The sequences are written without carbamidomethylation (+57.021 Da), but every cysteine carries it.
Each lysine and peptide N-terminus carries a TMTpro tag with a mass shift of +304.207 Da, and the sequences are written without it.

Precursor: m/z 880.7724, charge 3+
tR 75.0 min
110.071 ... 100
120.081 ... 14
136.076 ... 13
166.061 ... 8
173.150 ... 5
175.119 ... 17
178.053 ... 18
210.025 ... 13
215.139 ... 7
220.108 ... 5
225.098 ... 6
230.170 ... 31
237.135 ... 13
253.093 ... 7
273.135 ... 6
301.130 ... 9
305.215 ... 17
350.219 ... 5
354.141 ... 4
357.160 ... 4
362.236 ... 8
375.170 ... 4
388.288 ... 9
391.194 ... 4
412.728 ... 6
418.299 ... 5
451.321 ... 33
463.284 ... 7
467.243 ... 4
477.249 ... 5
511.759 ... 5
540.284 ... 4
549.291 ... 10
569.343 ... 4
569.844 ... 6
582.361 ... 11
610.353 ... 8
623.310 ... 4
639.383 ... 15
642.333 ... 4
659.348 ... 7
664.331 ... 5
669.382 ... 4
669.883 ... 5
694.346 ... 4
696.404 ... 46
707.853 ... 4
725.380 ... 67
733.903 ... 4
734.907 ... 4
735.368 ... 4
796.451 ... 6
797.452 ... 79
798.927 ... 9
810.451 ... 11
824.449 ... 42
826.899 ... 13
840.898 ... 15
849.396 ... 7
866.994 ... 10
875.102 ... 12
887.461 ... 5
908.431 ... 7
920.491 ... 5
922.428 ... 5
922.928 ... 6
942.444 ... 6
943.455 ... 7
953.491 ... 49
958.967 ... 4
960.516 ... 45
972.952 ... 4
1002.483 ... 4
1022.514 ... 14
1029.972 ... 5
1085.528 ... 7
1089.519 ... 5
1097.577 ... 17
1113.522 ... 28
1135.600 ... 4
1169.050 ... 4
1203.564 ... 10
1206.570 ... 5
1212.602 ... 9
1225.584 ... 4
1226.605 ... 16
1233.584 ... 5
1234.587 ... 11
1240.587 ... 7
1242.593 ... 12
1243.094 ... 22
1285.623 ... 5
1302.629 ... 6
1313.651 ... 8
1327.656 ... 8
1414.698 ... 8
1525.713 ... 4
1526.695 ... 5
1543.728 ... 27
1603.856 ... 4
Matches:
1. GTFDVECLTTDHYTGGMK	0.99
Precursor error: +3.7 ppm
Bonds covered: 17 of 17
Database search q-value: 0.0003
Organism: Mus musculus
Precursor neutral mass: 2639.295 Da
Residues whose order the peaks leave open: none
Peak labels: H immonium (110.071) | F immonium (120.081) | Y immonium (136.076) | int(LT) (215.139) | int(DH-CO) (225.098) | int(DH) (253.093) | int(HY-CO) (273.135) | int(HY) (301.130) | whole tag (305.215) | int(TDH) (354.141) | int(CLT-H2O) (357.160) | b1 (362.236) | int(CLT) (375.170) | y1 (451.321) | b2 (463.284) | y7-H2O++ (540.284) | y7++ (549.291) | y2 (582.361) | b3 (610.353) | y3 (639.383) | y4 (696.404) | y10++ (707.853) | b4 (725.380) | a5 (796.451) | y5 (797.452) | b5 (824.449) | b12++ (840.898) | p-NH3+++ (875.102) | b13++ (922.428) | b13++ iso1 (922.928) | b6 (953.491) | y6 (960.516) | b14++ (972.952) | b16++ (1029.972) | a7 (1085.528) | y16++ (1089.519) | y7 (1097.577) | b7 (1113.522) | y8 (1212.602) | b8 (1226.605) | y9 (1313.651) | b9 (1327.656) | y10 (1414.698) | b11-H2O (1525.713) | b11 (1543.728)

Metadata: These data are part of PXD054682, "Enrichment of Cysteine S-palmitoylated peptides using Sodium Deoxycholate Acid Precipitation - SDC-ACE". The study covers Acyrthosiphon pisum and Mus musculus. Experimental condition: material: tissue membrane protein fraction (pooled TMT mix of six tissues); tmt channels: kidney, heart, brain, liver, brown adipose tissue, white adipose tissue (2 replicates each), tissue mixture; extract: SDC-ACE enriched de-palmitoylated peptides; method: TMTpro labelling, high pH RP fractionation, Orbitrap Exploris 480, HCD; fraction: high pH fraction 05. Proteins were proteolysed with trypsin. Precursor fragmentation: HCD.